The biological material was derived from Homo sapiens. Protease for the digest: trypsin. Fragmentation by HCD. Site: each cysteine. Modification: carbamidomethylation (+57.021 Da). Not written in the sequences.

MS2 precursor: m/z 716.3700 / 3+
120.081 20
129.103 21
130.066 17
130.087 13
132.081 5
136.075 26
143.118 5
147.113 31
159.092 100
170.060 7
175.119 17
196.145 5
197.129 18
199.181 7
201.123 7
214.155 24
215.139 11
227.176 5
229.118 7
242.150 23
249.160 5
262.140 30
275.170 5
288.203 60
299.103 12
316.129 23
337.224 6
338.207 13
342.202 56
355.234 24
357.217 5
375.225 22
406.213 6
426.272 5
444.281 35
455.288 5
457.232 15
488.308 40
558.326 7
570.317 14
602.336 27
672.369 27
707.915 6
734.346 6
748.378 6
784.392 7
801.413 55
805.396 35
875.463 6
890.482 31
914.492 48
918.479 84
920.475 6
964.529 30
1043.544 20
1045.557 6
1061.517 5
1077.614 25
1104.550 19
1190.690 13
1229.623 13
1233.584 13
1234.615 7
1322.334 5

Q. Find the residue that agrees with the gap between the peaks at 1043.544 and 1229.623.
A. The observed gap, 186.079, agrees with the residue mass of tryptophan (W), 186.079.

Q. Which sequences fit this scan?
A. [+43.0058]-RKGFSEGLWEIENNPTVK
Probability correct: 0.98

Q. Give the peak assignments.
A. 147.11 is y1, 444.28 is y4, 558.33 is y5, 672.37 is y6, 801.41 is y7, 914.49 is y8, 1043.54 is y9, 1229.62 is y10, 748.38 is b6, 805.40 is b7, 918.48 is b8, 1104.55 is b9, 1233.58 is b10, 129.10 is y1-H2O, 130.09 is y1-NH3, 426.27 is y4-H2O, 784.39 is y7-NH3, 890.48 is a8, 201.12 is TV internal, 316.13 is WE internal, 120.08 is imm. F, 159.09 is imm. W
Another precursor seems to contribute: QLLLSFKPVMQK, 2+, precursor 716.42. Ions: 242.15 is b2, 275.17 is y2, 355.23 is b3, 406.21 is y3, 602.34 is y5, 964.53 is y8, 1077.61 is y9